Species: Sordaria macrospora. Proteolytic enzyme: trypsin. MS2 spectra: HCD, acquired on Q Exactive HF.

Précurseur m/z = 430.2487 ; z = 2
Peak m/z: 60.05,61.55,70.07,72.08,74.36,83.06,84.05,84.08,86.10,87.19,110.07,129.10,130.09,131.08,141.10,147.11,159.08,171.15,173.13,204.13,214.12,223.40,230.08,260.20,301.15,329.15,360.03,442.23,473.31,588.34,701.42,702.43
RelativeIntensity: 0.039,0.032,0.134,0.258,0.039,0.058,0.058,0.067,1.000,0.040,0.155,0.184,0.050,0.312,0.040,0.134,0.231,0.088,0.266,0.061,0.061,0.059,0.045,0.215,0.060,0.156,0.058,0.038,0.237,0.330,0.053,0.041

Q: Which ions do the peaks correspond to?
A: 147.11 -> y(1) +K | 260.20 -> y(2) +L | 473.31 -> y(5) +GGV | 588.34 -> y(6) +D | 701.42 -> y(7) +I | 159.08 -> b(2) +AS | 129.10 -> y(1)-H2O | 130.09 -> y(1)-NH3 | 131.08 -> a(2) | 214.12 -> GGV internal | 230.08 -> DGG internal | 329.15 -> DGGV internal | 60.05 -> imm S | 72.08 -> imm V | 84.08 -> imm K-NH3 | 86.10 -> imm L/I

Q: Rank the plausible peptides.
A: ASIDGGVLK, 0.99

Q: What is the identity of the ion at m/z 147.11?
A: That's y(1) at m/z 147.11, in other words the last residue (K), charge 1+.

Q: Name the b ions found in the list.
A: b2.

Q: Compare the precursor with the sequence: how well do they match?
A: Calc. m/z 430.2478, error +2.1 ppm.